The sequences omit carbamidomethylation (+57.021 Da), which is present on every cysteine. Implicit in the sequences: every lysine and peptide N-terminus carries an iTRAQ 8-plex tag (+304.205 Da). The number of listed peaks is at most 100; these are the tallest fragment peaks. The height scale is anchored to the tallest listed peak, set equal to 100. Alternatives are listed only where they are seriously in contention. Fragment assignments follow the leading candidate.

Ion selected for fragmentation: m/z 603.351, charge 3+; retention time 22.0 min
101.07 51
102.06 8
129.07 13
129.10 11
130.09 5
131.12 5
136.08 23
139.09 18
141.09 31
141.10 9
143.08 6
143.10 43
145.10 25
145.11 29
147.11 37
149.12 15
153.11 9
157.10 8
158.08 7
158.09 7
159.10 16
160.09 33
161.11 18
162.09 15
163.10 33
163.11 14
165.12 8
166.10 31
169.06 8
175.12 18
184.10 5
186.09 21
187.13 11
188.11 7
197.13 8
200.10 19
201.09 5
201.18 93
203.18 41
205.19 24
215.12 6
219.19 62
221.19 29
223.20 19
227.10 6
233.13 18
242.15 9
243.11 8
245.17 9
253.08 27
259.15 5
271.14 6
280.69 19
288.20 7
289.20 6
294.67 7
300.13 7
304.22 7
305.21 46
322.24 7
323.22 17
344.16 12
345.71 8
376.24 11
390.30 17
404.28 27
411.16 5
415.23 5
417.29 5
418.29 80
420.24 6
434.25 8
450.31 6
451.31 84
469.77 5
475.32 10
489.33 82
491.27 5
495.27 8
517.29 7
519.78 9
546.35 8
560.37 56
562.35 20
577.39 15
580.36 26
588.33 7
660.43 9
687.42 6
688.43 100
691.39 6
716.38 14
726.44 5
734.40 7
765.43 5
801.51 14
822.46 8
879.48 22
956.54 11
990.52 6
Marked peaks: 101.07 imm(Q), 102.06 imm(E), 243.11 internal-QGG, 271.14 internal-AAQ, 300.13 internal-QGGG, 305.21 intact tag, 345.71 y3-H2O 2+, 390.30 a1, 418.29 b1, 451.31 y1, 489.33 b2, 495.27 y7-H2O 2+, 560.37 b3, 562.35 y2-H2O, 580.36 y2, 660.43 a4, 688.43 b4, 691.39 y3-NH3, 765.43 y4, 801.51 b5, 822.46 y5, 879.48 y6, 990.52 y7-NH3
Peptide: LAAQIQGGGQEK, 0.99
Mods: only the fixed ones
Formula: C64[13C]14H134N22[15N]2O24
Matched intensity: 36%
Bonds covered: 10 of 11
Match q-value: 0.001
Taxon: Microcystis aeruginosa
Measured neutral mass: 1807.031 Da

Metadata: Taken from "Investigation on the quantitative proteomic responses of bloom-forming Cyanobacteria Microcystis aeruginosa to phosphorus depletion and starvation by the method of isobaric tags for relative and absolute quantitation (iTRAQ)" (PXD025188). The sample was taken from Microcystis aeruginosa. Digestion: trypsin. Spectra were recorded on Q Exactive HF using HCD fragmentation.